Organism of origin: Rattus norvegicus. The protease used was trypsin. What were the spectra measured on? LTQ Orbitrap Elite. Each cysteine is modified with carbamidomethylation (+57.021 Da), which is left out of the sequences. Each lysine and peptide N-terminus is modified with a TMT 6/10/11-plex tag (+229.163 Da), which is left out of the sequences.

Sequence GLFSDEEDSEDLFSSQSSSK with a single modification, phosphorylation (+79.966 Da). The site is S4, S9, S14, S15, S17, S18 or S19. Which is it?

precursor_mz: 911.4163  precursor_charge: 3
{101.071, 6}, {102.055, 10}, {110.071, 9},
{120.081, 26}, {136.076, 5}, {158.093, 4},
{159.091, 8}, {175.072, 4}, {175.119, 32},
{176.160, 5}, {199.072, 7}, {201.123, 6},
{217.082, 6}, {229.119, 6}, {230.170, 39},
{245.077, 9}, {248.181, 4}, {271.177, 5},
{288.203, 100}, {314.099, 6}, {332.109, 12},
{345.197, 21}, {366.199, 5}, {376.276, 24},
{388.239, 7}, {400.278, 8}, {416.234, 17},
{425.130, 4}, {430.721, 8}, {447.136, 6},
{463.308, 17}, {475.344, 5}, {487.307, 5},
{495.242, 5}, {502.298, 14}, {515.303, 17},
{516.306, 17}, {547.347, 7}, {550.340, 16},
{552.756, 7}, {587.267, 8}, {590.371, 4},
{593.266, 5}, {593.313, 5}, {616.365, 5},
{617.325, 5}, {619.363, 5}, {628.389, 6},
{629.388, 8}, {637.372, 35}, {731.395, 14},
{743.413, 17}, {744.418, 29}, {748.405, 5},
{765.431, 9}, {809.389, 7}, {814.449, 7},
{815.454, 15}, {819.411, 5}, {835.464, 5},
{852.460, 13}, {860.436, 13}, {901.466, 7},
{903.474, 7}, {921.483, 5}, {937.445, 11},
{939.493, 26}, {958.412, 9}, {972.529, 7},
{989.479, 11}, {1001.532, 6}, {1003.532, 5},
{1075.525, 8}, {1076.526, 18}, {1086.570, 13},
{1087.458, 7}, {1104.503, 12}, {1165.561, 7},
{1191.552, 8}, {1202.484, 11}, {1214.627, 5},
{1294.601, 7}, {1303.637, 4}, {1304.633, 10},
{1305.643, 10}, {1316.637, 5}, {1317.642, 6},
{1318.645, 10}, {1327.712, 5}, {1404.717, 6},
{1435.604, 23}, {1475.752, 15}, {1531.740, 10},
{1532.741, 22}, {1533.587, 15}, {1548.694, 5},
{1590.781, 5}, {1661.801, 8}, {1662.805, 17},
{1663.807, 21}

The observation of b6 at 958.412, b7 at 1087.458 and b8 at 1202.484 is consistent with S4 and inconsistent with S9. With the modification on S4 there is a fit to y7 at 939.493, y8 at 1086.570 and b11 at 1533.587; with it on S14 there is not. On the basis of y7 at 939.493, y8 at 1086.570 and b11 at 1533.587, the site that fits is S4, not S15. The modification is located at S4, i.e. GLFS[Phospho]DEEDSEDLFSSQSSSK.

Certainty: very high, 99%
Annotated peaks: 101.071 is Q immonium, 102.055 is E immonium, 120.081 is F immonium, 230.170 is cleaved tag, 314.099 is internal-EDS-H2O, 332.109 is internal-EDS, 376.276 is y1, 400.278 is b2, 447.136 is internal-DSED, 463.308 is y2, 547.347 is b3, 550.340 is y3, 616.365 is b4-H3PO4, 619.363 is y4-H2O, 637.372 is y4, 731.395 is b5-H3PO4, 748.405 is y5-NH3, 765.431 is y5, 852.460 is y6, 860.436 is b6-H3PO4, 921.483 is y7-H2O, 939.493 is y7, 958.412 is b6, 989.479 is b7-H3PO4, 1086.570 is y8, 1087.458 is b7, 1104.503 is b8-H3PO4, 1202.484 is b8, 1435.604 is b11-H3PO4, 1533.587 is b11, 1548.694 is b12-H3PO4